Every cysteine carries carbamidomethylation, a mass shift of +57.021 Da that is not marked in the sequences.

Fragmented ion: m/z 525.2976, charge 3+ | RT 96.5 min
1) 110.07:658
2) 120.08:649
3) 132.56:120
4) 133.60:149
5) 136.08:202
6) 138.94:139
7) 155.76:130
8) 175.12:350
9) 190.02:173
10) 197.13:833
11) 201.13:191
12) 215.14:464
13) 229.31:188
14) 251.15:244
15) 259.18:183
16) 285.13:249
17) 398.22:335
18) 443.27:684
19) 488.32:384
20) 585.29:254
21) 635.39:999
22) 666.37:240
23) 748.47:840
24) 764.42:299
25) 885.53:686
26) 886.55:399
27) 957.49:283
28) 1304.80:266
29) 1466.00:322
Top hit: ELADLFHLFSLIR, very strong, 99%
Modified residues: none
Molecular formula: C75H116N18O19
Calculated mass: 1572.8664 Da
Mass error: +2.9 ppm
Matched intensity: 62%
Stretches of unproven order: E1-L2, A3-F6, S10-I12
Annotated peaks: immonium H = 110.07, immonium F = 120.08, y(1) = 175.12, a(2) = 215.14, internal HL = 251.15, internal FH = 285.13, internal LFH = 398.22, y(7)^2 = 443.27, y(4) = 488.32, y(5) = 635.39, y(11)^2 = 666.37, y(6) = 748.47, y(7) = 885.53

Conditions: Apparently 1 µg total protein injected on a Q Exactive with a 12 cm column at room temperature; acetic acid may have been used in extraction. The proteins had been digested by trypsin. Precursors were fragmented using HCD.